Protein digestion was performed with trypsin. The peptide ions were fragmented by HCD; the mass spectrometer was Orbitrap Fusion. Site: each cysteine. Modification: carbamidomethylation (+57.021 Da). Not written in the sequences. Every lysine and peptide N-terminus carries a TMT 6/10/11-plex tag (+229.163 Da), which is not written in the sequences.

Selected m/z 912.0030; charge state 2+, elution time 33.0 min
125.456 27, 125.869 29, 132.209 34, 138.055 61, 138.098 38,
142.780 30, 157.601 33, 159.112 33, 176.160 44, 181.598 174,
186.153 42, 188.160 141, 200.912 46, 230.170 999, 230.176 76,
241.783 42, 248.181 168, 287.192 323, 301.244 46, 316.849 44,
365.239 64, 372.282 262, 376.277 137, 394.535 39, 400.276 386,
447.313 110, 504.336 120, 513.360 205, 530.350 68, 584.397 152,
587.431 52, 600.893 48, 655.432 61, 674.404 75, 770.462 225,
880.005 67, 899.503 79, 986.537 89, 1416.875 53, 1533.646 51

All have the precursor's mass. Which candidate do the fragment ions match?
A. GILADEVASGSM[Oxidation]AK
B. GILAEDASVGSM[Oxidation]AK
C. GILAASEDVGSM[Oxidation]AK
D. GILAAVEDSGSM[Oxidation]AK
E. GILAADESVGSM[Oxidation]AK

Answer E: GILAADESVGSM[Oxidation]AK. b and y ions with a match: 6 for A, 8 for B, 8 for C, 7 for D and 10 for E.

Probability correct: 0.99
Peak identities:
230.17 cleaved tag
287.19 b1+
372.28 a2+
376.28 y1+
400.28 b2+
447.31 y2+
513.36 b3+
530.35 y3-CH4SO+
584.40 b4+
655.43 b5+
674.40 y5-CH4SO+
770.46 b6+
880.01 precursor-CH4SO++
899.50 b7+
986.54 b8+